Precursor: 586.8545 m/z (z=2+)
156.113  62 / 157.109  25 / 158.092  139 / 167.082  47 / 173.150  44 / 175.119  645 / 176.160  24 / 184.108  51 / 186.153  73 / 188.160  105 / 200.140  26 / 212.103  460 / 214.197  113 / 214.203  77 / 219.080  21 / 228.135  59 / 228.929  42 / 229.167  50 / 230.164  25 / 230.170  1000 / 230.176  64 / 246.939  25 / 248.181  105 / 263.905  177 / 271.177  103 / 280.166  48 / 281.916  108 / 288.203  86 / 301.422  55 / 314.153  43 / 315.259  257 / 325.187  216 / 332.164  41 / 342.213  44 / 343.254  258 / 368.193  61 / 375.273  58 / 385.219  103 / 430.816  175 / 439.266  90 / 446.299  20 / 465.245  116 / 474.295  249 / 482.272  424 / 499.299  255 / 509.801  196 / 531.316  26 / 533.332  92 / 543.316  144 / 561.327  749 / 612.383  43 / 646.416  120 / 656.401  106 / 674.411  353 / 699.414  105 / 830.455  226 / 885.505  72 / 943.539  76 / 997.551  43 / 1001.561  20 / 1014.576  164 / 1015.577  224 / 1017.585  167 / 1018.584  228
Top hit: [+229.1629]-IMSIPNLR (prob. 99%)
Modifications: a TMT 6/10/11-plex tag on the N-terminus
Explained intensity: 69%
Bonds covered: 6 of 7
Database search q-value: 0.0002
Protein match: Dynactin subunit 4 (Dctn4, Q8CBY8)
Taxon: Mus musculus
Measured neutral mass: 1171.694 Da
Peak labels:
- 175.119: y1
- 288.203: y2
- 499.299: y4
- 612.383: y5
- 699.414: y6
- 830.455: y7
- 343.254: b1
- 474.295: b2
- 561.327: b3
- 674.411: b4
- 885.505: b6
- 157.109: y1-H2O
- 158.092: y1-NH3
- 271.177: y2-NH3
- 385.219: y3-NH3
- 482.272: y4-NH3
- 543.316: b3-H2O
- 656.401: b4-H2O
- 315.259: a1
- 446.299: a2
- 533.332: a3
- 646.416: a4
- 184.108: int. PN-CO
- 200.140: int. NL-CO
- 212.103: int. PN
- 219.080: int. MS
- 228.135: int. NL
- 314.153: int. MSI-H2O
- 325.187: int. IPN
- 332.164: int. MSI
- 230.170: cleaved tag

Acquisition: Sample origin: Mus musculus. The sample: run type: fraction series; material: hippocampus; time: 12 months of age; extract: RIPA-insoluble fraction (8 M urea, 2% SDS); tmt mix: wild type and N40K transgenic; fraction: 30. For digestion, trypsin was used. Precursors were fragmented using HCD; instrument: Q Exactive HF.